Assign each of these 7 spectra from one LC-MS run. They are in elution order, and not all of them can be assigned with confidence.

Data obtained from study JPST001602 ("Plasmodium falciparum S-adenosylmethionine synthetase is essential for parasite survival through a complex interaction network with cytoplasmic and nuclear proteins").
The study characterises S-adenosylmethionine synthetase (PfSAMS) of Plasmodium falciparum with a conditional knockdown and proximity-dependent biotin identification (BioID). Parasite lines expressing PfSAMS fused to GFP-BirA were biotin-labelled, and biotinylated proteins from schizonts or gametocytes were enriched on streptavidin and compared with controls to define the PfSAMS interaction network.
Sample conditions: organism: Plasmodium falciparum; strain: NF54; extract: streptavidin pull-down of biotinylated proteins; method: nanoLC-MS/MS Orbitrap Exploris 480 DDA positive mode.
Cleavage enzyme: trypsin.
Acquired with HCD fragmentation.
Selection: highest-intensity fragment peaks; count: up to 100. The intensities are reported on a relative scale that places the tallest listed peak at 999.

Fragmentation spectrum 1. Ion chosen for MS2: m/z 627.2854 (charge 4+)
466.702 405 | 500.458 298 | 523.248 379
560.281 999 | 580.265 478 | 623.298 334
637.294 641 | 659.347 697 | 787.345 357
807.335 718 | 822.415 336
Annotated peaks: 466.70: b8²⁺, 523.25: b9²⁺, 580.27: b10²⁺, 637.29: b11²⁺, 787.35: b21³⁺, 807.34: y7
Rank 1: NN[+0.9840]IHHSNNINNVNNVNC[+57.0215]GDDVK [30%]; alternatively NNIHHSNN[+0.9840]INNVNNVNC[+57.0215]GDDVK [20%]; alternatively NNIHHSN[+0.9840]NINNVNNVNC[+57.0215]GDDVK [20%]; alternatively N[+0.9840]NIHHSNNINNVNNVNC[+57.0215]GDDVK [10%]
Localization is not certain.
Precursor neutral mass: 2505.112 Da

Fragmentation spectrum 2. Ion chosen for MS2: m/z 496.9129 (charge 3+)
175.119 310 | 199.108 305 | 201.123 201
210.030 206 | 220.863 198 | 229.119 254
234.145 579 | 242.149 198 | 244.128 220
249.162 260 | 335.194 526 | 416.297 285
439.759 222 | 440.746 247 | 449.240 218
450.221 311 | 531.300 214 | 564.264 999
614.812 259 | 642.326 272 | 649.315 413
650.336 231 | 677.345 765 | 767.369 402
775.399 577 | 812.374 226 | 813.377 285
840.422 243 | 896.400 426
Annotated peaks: 234.15: y2, 244.13: internal KD, 335.19: y3, 450.22: y4, 564.26: y5, 649.32: b5, 677.35: y6, 812.37: b6, 840.42: y7
Rank 1: IKDEYYINN[+0.9840]TSK [80%]; alternatively IKDEYYIN[+0.9840]NTSK [15%]
Localization is not certain.
Precursor neutral mass: 1487.717 Da

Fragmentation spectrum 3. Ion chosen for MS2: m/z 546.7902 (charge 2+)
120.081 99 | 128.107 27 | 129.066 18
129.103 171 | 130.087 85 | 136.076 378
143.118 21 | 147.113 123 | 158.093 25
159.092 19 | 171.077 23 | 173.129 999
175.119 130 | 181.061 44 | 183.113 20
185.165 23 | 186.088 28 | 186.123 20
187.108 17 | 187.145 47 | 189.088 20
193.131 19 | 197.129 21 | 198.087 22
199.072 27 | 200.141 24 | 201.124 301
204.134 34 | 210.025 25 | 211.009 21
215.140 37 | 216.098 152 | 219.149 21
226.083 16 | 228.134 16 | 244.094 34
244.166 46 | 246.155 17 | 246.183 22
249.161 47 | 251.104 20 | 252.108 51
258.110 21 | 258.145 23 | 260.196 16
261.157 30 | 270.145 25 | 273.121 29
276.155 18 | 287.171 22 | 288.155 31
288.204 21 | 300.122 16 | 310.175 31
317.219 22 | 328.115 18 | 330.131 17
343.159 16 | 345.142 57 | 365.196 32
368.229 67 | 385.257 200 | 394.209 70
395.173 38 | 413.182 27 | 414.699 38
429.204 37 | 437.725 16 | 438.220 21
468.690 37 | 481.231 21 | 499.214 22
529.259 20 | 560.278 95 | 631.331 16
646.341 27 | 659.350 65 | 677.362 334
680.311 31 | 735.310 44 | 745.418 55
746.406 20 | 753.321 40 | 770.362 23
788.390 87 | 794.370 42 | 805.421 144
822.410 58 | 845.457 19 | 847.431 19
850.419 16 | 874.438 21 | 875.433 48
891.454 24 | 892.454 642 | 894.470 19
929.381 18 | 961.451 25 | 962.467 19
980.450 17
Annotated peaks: 136.08: Imm-Y, 158.09: y1-NH3, 173.13: a2, 175.12: y1, 183.11: b2-H2O, 198.09: internal SQ-H2O, 201.12: b2, 216.10: internal SQ, 258.11: internal QE, 270.15: b3-H2O, 288.16: b3, 288.20: y2, 345.14: internal SQE, 368.23: y3-NH3, 385.26: y3, 394.21: y6-H2O²⁺, 437.73: y7-H2O²⁺, 438.22: y7-NH3²⁺, 659.35: y5-H2O, 677.36: y5, 788.39: y6-NH3, 805.42: y6, 874.44: y7-H2O, 875.43: y7-NH3, 892.45: y7
Rank 1: SLSQEYPLR [99%]
Theoretical neutral mass: 1091.5611 Da
Precursor mass error: +4.3 ppm
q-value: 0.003
Precursor neutral mass: 1091.566 Da

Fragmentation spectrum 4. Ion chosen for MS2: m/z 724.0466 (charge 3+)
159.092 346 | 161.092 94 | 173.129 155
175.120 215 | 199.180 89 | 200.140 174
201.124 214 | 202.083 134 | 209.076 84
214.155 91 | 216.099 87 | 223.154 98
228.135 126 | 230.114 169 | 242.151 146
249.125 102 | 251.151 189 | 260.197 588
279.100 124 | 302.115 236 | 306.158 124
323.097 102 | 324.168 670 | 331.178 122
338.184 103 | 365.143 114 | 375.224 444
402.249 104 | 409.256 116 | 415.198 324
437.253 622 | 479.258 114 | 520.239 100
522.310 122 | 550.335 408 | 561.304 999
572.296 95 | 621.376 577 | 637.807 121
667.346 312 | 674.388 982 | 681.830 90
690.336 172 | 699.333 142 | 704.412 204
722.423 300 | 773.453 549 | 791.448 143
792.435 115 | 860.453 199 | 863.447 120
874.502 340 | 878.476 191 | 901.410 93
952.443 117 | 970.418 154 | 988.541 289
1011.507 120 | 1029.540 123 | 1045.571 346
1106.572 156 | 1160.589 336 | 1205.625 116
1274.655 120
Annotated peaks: 159.09: Imm-W, 173.13: internal TV-CO, 201.12: internal TV, 202.08: internal SN, 216.10: internal NT, 223.15: internal HI-CO, 251.15: internal HI, 260.20: y2, 302.12: internal WD, 306.16: b3-H2O, 324.17: b3, 338.18: internal SHI, 375.22: y3, 409.26: a4, 415.20: internal IWD, 437.25: b4, 550.34: b5, 561.30: y4, 572.30: y10-NH3²⁺, 621.38: b6, 674.39: y5, 690.34: b14-H2O²⁺, 699.33: b14²⁺, 704.41: b7-H2O, 722.42: b7, 773.45: y6, 791.45: b8-H2O, 874.50: y7, 878.48: b9-H2O, 988.54: y8, 1045.57: y9, 1160.59: y10, 1274.66: y11
Rank 1: VSHILATSSNN[+0.9840]GNTVIWDLK [80%]; alternatively VSHILATSSN[+0.9840]NGNTVIWDLK [20%]
Localization is not certain.
Precursor neutral mass: 2169.118 Da

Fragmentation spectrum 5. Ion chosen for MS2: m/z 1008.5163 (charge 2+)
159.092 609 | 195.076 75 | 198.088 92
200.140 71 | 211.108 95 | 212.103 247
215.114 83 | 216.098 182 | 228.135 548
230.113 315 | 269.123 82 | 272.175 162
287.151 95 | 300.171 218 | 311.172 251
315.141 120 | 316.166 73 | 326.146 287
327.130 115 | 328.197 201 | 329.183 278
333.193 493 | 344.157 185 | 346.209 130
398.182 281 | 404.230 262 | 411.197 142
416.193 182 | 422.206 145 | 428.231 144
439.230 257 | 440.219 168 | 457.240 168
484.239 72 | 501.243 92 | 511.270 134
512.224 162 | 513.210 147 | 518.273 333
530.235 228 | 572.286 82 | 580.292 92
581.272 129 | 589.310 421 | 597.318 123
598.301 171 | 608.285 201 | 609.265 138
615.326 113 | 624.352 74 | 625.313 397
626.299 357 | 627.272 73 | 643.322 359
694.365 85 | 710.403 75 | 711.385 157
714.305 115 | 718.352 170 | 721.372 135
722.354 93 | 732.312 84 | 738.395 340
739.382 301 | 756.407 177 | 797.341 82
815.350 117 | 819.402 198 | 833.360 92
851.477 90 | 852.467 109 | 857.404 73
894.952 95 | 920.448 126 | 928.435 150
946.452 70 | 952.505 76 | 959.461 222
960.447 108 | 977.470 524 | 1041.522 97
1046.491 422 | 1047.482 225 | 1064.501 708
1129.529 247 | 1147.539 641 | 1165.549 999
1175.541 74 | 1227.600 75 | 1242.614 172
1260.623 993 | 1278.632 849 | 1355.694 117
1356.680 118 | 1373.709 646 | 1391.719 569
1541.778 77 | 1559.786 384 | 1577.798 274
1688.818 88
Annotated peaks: 159.09: Imm-W, 198.09: internal NT-H2O, 200.14: a2, 211.11: b2-NH3, 212.10: internal TQ-H2O, 216.10: internal NT, 228.14: b2, 230.11: internal TQ, 272.18: internal WL-CO, 300.17: internal WL, 311.17: b3-H2O, 316.17: y2-NH3, 326.15: internal NTQ-H2O, 329.18: b3, 333.19: y2, 344.16: internal NTQ, 398.18: internal TQW-H2O, 404.23: y3, 416.19: internal TQW, 428.23: internal QWL, 439.23: b4-H2O, 440.22: b4-NH3, 457.24: b4, 501.24: y4-NH3, 518.27: y4, 530.24: internal NTQW, 572.29: y5-NH3, 589.31: y5, 615.33: a5, 625.31: b5-H2O, 626.30: b5-NH3, 643.32: b5, 718.35: y6, 738.40: b6-H2O, 739.38: b6-NH3, 756.41: b6, 819.40: y7, 851.48: b7-H2O, 852.47: b7-NH3, 894.95: y16²⁺, 920.45: y8, 959.46: y9-H2O, 960.45: y9-NH3, 977.47: y9, 1046.49: y10-H2O, 1047.48: y10-NH3, 1064.50: y10, 1129.53: y11-H2O, 1147.54: y11, 1242.61: y12-H2O, 1260.62: y12, 1355.69: y13-H2O, 1356.68: y13-NH3, 1373.71: y13, 1541.78: y14-H2O, 1559.79: y14
Rank 1: INTQWLLT[-18.0106]SGTTEANAWK [60%]; alternatively INTQWLLTS[-18.0106]GTTEANAWK [25%]
Localization is not certain.
Precursor neutral mass: 2015.018 Da

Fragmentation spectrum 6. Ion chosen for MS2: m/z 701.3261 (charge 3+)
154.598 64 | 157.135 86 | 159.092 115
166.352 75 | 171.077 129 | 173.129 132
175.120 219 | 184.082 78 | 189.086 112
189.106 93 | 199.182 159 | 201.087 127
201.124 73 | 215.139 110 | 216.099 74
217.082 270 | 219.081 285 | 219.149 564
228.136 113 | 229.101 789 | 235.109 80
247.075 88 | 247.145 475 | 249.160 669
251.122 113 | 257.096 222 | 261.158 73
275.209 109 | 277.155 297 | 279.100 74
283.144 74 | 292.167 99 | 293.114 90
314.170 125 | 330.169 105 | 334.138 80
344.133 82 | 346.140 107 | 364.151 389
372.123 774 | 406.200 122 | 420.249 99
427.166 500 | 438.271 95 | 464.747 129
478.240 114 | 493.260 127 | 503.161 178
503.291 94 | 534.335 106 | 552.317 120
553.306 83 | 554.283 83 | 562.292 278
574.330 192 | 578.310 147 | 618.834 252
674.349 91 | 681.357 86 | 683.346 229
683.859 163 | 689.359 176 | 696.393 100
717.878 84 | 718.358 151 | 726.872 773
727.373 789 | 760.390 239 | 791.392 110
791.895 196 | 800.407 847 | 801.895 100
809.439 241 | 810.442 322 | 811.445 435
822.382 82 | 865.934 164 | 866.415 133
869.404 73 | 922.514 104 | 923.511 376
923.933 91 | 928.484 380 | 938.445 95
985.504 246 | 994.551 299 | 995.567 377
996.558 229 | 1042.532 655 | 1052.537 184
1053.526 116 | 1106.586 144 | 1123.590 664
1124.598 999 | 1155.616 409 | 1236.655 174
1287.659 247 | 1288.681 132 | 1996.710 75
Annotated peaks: 229.10: a2, 257.10: b2, 275.21: y2, 314.17: internal ELA, 330.17: internal SEL, 344.13: a3, 346.14: internal FSE-H2O, 364.15: internal FSE, 372.12: b3, 438.27: y3, 503.16: b4, 552.32: y4, 562.29: y9²⁺, 618.83: y10²⁺, 674.35: y11-H2O²⁺, 681.36: y5, 683.35: y11²⁺, 718.36: y12-NH3²⁺, 726.87: y12²⁺, 727.37: y12²⁺+i, 791.39: y13-H2O²⁺, 791.90: y13-NH3²⁺, 800.41: y13²⁺, 865.93: y14²⁺, 1052.54: y8, 1123.59: y9, 1236.66: y10
Rank 1: C[+39.9949]LDMFSELAENKENYKK [75%]
Precursor neutral mass: 2100.956 Da

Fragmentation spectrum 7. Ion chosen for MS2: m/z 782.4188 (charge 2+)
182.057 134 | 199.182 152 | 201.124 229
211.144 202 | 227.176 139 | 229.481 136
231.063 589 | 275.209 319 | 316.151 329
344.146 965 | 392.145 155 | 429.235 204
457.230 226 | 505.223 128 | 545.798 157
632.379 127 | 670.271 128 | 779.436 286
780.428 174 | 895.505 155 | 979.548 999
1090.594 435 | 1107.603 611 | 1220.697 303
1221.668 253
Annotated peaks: 199.18: internal LL-CO, 201.12: internal SL, 227.18: internal LL, 231.06: b2, 275.21: y2, 316.15: a3, 344.15: b3, 392.15: internal FDE, 429.24: a4, 457.23: b4, 545.80: y9-NH3²⁺, 779.44: y6, 979.55: y8, 1090.59: y9-NH3, 1107.60: y9, 1220.70: y10
Rank 1: N[+0.9840]DLLQSLFDEIKK [95%]
Theoretical neutral mass: 1562.8192 Da
Precursor mass error: +2.5 ppm
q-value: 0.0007
Precursor neutral mass: 1562.823 Da